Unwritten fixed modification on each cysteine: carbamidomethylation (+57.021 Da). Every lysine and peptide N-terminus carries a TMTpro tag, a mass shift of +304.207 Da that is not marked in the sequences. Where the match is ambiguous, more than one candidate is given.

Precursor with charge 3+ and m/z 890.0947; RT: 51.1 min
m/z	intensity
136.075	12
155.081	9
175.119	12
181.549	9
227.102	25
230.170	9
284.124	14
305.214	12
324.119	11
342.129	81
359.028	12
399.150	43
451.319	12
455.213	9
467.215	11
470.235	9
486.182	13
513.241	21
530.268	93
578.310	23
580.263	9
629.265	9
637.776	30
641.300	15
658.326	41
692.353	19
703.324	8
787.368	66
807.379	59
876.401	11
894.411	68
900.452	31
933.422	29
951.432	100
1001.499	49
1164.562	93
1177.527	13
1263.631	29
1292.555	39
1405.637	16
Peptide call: GTDNDSGPEDLVYTIEQPSNGR (firm)
Mods: only the fixed ones; Elemental formula: C105[13C]7H175N29[15N]2O44; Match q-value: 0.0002; From protein: Chondroitin sulfate proteoglycan 4 (Cspg4, Q8VHY0); Position in protein: 1504-1525; Neutral mass: 2667.262 Da
Peak identities:
136.08 → Imm-Y
155.08 → int GP
175.12 → y_1
227.10 → int PE
284.12 → int GPE
305.21 → intact tag
324.12 → int PED-H2O
342.13 → int PED
399.15 → int GPED
455.21 → int PEDL
513.24 → y_5-NH3
530.27 → y_5
578.31 → b_3
641.30 → y_6-NH3
658.33 → y_6
692.35 → b_4
787.37 → y_7
807.38 → b_5
876.40 → b_6-H2O
894.41 → b_6
900.45 → y_8
933.42 → b_7-H2O
951.43 → b_7
1001.50 → y_9
1164.56 → y_10
1177.53 → b_9
1263.63 → y_11
1292.56 → b_10
1405.64 → b_11

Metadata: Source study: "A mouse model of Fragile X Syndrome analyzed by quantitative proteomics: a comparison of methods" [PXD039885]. Material from Mus musculus was analysed. Cryopulverized cerebellum lysed by sonication, DTT/CAA, SP3 cleanup and on-bead Trypsin/LysC digestion; TMTpro labeling and high pH reverse phase fractionation; EASY-nLC 1200, 50 cm EASY-Spray column, Orbitrap Eclipse with MS2, SPS-MS3 or RTS-MS3 acquisition. Conditions of this sample: material: cerebellum; tmt mix: wild type and Fmr1 knockout. Proteins were proteolysed with trypsin. The instrument in this experiment was Orbitrap Eclipse; ions were fragmented by HCD.